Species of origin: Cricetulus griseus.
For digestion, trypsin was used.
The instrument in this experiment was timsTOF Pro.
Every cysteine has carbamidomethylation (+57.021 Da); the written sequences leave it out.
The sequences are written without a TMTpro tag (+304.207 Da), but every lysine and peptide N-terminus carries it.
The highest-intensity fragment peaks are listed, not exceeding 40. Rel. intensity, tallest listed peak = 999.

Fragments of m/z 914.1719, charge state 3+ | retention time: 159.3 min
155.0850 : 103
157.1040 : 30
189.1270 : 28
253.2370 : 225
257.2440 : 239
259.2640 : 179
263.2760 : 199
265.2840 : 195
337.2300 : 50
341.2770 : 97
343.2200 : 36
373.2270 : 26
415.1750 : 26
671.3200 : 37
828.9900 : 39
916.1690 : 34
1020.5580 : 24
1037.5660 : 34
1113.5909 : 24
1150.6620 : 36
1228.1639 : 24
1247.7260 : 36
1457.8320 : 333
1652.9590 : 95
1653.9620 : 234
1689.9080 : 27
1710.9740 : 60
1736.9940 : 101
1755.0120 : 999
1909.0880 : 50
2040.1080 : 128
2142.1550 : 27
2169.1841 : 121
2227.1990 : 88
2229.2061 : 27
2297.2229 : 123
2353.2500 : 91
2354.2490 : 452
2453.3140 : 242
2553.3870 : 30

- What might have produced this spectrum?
    QGLYDRLPPLPVTPGMEGAGVVVA	99%

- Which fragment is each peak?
  y2 189.13
b16^2 1020.56
b6 1037.57
b18^2 1113.59
b7 1150.66
b8 1247.73
b10 1457.83
b12 1653.96
b13-H2O 1736.99
b13 1755.01
b15 1909.09
b16 2040.11
b17 2169.18
b19 2297.22
b20 2354.25
b21 2453.31

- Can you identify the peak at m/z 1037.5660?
  The peak at m/z 1037.5660 is assigned to b6, which represents the first 6 residues (QGLYDR), charge 1+.

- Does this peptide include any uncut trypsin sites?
  1, C-terminal to R6.